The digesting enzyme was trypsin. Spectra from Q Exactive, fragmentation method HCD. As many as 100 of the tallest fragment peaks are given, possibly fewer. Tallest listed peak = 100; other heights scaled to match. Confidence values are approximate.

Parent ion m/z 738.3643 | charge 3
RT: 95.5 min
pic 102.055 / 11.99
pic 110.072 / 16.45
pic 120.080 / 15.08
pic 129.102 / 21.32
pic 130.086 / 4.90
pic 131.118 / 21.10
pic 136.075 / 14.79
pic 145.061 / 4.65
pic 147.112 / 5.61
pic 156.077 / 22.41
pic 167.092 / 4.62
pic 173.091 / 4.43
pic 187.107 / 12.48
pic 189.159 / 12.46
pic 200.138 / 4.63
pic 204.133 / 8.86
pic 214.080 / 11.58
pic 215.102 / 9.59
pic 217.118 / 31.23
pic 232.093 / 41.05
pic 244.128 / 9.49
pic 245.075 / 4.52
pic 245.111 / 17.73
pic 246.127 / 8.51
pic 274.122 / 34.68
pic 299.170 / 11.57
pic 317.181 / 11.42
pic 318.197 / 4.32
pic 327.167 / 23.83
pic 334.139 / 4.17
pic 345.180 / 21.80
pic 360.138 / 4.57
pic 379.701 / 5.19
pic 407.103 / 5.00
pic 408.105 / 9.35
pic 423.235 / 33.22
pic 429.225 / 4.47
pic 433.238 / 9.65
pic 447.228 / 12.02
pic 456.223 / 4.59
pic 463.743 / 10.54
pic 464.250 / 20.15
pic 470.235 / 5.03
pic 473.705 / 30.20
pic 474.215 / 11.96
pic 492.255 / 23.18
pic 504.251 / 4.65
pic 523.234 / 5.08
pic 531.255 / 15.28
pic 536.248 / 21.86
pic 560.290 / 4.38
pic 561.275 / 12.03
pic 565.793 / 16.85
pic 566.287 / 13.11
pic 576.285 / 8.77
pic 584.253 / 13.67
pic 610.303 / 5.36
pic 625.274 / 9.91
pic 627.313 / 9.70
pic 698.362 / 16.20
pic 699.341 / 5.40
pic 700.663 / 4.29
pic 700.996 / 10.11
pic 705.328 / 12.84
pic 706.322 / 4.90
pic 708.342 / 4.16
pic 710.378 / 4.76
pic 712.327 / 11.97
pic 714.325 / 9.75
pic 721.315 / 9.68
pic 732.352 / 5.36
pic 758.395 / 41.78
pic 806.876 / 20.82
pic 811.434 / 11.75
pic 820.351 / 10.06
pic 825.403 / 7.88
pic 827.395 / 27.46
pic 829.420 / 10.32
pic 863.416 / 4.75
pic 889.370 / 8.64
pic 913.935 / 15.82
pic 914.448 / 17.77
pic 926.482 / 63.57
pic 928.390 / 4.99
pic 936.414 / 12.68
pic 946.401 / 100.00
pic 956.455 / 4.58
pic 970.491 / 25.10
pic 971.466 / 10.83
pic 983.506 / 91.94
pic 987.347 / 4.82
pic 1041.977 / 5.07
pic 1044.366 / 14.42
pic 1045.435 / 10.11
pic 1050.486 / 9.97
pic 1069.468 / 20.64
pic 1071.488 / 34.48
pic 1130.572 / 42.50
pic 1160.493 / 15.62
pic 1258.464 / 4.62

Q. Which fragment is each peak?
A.
147.112 y1 +K
204.133 y2 +G
433.238 y4 +TQ
627.313 y5 +H(+57.02)
698.362 y6 +A
811.434 y7 +L
806.876 y14++
863.416 y15++ +L
913.935 y16++ +T
970.491 y17++ +L
1050.486 y18++ +C(+57.02)
700.663 y18+++
274.122 b2 +LC(+57.02)
129.102 y1-H2O
130.086 y1-NH3
187.107 y2-NH3
610.303 y5-NH3
1041.977 y18-NH3++
470.235 b4-H2O
246.127 a2
732.352 parent-H2O+++
102.055 Imm-E
110.072 Imm-H
136.075 Imm-Y
700.996 y18+++ isotope

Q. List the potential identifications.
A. LC(+57.02)LTLHNNEGSYLAH(+57.02)TQGK (prob. 90%)